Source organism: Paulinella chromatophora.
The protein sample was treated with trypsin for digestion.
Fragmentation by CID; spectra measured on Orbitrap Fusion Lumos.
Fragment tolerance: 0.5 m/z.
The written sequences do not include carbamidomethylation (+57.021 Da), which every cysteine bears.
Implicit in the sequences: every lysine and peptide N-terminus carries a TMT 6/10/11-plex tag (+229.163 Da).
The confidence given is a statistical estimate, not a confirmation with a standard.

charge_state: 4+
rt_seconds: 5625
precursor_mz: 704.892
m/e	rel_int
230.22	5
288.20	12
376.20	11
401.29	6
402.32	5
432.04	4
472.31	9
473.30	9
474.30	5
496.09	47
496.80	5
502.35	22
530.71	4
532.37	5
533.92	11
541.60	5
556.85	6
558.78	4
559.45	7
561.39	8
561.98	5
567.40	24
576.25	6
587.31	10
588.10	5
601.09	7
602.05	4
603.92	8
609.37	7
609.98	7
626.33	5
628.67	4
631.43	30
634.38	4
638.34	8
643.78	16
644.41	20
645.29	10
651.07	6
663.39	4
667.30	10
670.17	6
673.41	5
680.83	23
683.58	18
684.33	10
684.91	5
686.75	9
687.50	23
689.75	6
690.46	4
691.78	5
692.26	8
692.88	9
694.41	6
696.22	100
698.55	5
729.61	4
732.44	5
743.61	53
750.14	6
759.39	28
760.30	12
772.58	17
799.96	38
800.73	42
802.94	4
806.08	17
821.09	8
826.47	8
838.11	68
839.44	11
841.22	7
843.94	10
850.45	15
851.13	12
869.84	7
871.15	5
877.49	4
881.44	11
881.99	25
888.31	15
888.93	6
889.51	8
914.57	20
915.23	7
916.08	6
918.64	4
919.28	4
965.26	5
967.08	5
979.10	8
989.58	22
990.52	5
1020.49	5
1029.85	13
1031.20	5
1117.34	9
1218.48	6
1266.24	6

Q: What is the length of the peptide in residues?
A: The peptide has 20 residues.

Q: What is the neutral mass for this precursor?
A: That works out to 2815.539 Da: (m/z − 1.00728) × 4.

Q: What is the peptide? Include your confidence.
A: LEDIDKQNALTQTEQETLIR (0.99)

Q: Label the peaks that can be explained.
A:
288.20	y2
401.29	y3
472.31	b2
502.35	y4
587.31	b3
609.98	y10 2+
631.43	y5
692.88	y12-H2O 2+
743.61	b9 2+
759.39	y6 or y13 2+
799.96	b10 2+
850.45	b11 2+
914.57	b12 2+
989.58	y8
990.52	y8 13C
1029.85	b14 2+